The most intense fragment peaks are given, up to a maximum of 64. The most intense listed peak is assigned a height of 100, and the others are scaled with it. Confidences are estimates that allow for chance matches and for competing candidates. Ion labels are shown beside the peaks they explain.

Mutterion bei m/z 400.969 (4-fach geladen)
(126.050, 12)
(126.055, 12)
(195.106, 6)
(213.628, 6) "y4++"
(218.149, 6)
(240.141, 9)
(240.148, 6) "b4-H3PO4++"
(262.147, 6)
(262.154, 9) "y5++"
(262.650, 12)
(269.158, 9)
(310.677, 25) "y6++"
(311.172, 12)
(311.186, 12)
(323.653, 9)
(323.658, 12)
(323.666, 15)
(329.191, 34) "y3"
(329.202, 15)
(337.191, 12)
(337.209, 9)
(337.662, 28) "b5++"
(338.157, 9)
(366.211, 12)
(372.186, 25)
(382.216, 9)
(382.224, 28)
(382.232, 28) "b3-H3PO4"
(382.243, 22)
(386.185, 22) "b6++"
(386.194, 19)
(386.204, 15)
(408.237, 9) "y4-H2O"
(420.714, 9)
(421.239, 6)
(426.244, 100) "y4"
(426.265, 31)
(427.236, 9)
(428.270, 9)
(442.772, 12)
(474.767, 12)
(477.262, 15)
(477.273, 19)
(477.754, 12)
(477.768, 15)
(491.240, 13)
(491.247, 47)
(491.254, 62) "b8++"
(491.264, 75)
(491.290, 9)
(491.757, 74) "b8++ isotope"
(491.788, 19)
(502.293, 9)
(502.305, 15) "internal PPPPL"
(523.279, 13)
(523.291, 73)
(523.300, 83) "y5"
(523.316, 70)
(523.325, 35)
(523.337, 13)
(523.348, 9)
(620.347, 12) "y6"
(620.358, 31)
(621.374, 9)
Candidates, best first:
* RRS[+79.9663]PPPPLPPPPGR (confidence 99%)
Molecular formula: C69H114N23O19P
Bonds covered: 6 of 13
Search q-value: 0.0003
Protein match: RRM domain-containing protein (CHLRE_03g164950v5, A0A2K3DWM9)
Location: 151-164
Neutral mass: 1599.847 Da
Order taken from the database: R1-P5, P7-L8, P12-R14

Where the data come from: In terms of species, the sample is from Chlamydomonas reinhardtii. Proteolysis was carried out with trypsin. Measured on TripleTOF 5600.